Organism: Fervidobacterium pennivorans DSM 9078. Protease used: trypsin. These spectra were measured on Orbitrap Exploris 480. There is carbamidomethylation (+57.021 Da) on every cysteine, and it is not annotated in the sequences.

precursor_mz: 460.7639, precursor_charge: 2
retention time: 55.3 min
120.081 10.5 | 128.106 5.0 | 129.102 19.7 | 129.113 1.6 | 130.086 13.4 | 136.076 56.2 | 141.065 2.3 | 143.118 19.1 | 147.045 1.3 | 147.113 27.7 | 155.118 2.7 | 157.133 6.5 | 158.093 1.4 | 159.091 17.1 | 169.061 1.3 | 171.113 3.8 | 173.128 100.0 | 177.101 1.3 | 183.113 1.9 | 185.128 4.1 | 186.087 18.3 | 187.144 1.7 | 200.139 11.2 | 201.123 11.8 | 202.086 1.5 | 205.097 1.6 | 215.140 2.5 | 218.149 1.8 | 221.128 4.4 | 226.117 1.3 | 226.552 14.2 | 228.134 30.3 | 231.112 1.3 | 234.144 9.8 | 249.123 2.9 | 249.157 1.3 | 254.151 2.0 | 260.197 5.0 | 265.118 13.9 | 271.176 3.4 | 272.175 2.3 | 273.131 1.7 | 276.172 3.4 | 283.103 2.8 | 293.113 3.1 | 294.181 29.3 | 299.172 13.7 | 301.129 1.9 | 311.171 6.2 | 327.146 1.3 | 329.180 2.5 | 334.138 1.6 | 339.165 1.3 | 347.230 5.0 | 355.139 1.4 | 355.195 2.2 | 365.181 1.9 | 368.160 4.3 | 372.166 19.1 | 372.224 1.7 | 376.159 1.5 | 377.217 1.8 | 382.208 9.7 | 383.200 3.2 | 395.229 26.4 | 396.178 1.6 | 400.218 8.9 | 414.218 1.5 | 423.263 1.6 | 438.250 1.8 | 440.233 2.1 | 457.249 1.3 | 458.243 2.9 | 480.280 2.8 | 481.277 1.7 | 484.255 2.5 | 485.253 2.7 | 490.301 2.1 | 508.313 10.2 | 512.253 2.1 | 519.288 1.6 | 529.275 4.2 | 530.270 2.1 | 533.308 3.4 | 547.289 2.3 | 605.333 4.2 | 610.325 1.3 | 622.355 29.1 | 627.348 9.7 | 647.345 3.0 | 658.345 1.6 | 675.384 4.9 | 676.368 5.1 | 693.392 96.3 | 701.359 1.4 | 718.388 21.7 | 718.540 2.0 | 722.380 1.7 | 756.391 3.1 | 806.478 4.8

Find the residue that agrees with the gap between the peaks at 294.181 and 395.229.
The observed gap, 101.048, agrees with the residue mass of threonine (T), 101.048.

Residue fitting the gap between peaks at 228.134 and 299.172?
Subtraction gives 71.038, which matches the residue mass of alanine (A) (71.037).

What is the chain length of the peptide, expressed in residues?
It has 9 residues.

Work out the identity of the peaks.
147.113 y1+ +K, 294.181 y2+ +F, 395.229 y3+ +T, 508.313 y4+ +L, 622.355 y5+ +N, 693.392 y6+ +A, 806.478 y7+ +I, 228.134 b3+ +GGI, 299.172 b4+ +A, 627.348 b7+ +NLT, 129.102 y1-H2O+, 130.086 y1-NH3+, 276.172 y2-H2O+, 377.217 y3-H2O+, 490.301 y4-H2O+, 605.333 y5-NH3+, 675.384 y6-H2O+, 676.368 y6-NH3+, 610.325 b7-NH3+, 200.139 a3+, 271.176 a4+, 143.118 internal-GI-CO, 157.133 internal-IA-CO, 158.093 internal-AN-CO, 171.113 internal-GI, 185.128 internal-IA, 186.087 internal-AN, 187.144 internal-LT-CO, 215.140 internal-LT, 221.128 internal-TF-CO, 231.112 internal-TF-H2O, 249.123 internal-TF, 311.171 internal-NLT-H2O, 329.180 internal-NLT, 400.218 internal-ANLT, 120.081 Imm-F

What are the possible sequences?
{"GGIANLTFK": "secure, 99%"}

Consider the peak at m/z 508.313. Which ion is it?
That peak, m/z 508.313, is y4+: the last 4 residues (LTFK), charge 1+.